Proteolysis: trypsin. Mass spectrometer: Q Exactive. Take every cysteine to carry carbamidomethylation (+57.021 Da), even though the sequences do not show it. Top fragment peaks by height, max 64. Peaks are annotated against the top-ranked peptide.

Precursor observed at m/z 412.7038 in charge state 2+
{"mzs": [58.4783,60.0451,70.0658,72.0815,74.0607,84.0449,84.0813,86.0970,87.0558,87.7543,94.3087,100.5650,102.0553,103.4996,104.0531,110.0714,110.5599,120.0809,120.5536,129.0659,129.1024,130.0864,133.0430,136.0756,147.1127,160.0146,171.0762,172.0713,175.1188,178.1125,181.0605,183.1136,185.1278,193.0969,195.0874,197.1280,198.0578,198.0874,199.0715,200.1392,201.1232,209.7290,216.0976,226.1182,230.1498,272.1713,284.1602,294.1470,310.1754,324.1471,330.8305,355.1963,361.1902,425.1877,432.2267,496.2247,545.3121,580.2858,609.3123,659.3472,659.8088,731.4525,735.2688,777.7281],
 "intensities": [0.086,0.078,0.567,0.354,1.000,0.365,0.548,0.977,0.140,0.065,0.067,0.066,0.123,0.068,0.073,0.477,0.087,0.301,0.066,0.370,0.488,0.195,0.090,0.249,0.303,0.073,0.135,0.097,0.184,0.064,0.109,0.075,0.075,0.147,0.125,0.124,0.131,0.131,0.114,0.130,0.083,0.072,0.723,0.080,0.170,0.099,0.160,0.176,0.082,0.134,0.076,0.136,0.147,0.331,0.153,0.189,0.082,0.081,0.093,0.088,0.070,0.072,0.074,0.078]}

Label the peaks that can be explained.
[(74.06, "a1"), (84.08, "imm K-NH3"), (86.10, "imm L/I"), (87.06, "imm N"), (104.05, "imm M"), (129.10, "y1-H2O"), (130.09, "y1-NH3"), (147.11, "y1"), (198.09, "b2-H2O"), (199.07, "b2-NH3"), (216.10, "b2"), (230.15, "y2-CH4SO"), (294.15, "y2"), (361.19, "y3-CH4SO"), (425.19, "y3"), (432.23, "y4-CH4SO"), (496.22, "y4"), (545.31, "y5-CH4SO"), (609.31, "y5")]

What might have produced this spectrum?
TNLAMM(ox)K
Match confidence: 0.90
Alternative assignments: none close